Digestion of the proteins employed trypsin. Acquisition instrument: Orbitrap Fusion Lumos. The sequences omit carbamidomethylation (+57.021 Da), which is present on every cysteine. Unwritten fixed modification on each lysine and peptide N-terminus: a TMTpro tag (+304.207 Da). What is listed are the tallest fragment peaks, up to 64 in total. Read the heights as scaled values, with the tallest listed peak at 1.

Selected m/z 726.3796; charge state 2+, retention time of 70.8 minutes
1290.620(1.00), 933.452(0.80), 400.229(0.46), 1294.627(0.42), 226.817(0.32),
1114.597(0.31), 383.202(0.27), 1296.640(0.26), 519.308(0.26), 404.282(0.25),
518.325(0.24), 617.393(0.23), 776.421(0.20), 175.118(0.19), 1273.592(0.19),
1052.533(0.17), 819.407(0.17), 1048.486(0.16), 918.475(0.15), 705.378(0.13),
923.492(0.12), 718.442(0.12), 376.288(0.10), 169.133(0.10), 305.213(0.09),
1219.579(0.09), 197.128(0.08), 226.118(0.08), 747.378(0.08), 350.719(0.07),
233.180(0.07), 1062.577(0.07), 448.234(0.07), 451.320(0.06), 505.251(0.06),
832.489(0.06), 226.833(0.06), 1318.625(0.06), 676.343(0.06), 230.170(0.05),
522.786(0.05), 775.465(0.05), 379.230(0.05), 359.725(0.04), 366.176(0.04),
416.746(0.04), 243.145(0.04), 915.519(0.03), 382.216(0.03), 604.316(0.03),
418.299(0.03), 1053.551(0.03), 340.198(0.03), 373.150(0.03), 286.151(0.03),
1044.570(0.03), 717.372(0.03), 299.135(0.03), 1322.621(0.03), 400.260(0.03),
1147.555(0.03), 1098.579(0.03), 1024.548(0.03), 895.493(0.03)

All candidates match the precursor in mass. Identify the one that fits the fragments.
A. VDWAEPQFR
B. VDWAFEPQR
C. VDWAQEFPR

The answer is B. Count of matched b and y ions: 9 for A, 12 for B and 9 for C.

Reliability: fairly confident
Fragment annotation:
175.118 → y1
400.229 → y3
676.343 → y5
747.378 → y6
933.452 → y7
1048.486 → y8
404.282 → b1
519.308 → b2
705.378 → b3
776.421 → b4
923.492 → b5
1052.533 → b6
286.151 → y2-NH3
382.216 → y3-H2O
383.202 → y3-NH3
376.288 → a1
895.493 → a5
717.372 → prec-H2O²⁺
373.150 → int DWA
305.213 → whole tag